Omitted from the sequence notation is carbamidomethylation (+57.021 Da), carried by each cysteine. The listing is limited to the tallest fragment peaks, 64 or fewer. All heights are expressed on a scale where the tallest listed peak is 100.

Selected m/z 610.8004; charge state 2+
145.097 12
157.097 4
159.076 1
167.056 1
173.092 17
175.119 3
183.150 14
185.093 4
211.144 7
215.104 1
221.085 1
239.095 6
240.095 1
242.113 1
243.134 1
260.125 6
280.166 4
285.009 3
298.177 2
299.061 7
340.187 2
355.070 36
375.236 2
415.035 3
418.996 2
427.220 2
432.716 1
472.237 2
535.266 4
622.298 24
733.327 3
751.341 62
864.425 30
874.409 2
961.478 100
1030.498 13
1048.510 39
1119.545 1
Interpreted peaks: a2 = 145.097, int(SP-CO) = 157.097, int(AS) = 159.076, b2 = 173.092, y1 = 175.119, int(PI-CO) = 183.150, int(SP) = 185.093, int(PI) = 211.144, b3-H2O = 242.113, int(IE) = 243.134, b3 = 260.125, int(SPI-H2O) = 280.166, int(SPI) = 298.177, int(PIE) = 340.187, y3 = 375.236, int(SPIE) = 427.220, y7^2+ = 432.716, y8-H2O^2+ = 472.237, y4 = 535.266, y5 = 622.298, y6-H2O = 733.327, y6 = 751.341, y7 = 864.425, y8 = 961.478, y9-H2O = 1030.498, y9 = 1048.510, y10 = 1119.545
Best hit: TASPIESCTVR 99%
Mods: only the fixed ones
Monoisotopic mass: 1219.5867 Da
Mass error: -0.4 ppm
Residues whose order the peaks leave open: T9-V10

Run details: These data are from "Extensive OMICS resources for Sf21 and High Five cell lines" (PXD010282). The study covers Spodoptera frugiperda and Trichoplusia ni. The sample: strain: High Five; material: cells; extract: tryptic peptides, high pH reversed-phase prefractionated; method: MaxQuant Andromeda peak list, HCD FTMS. The sample was digested using trypsin. Note that fragments of known charge are reported as if singly charged.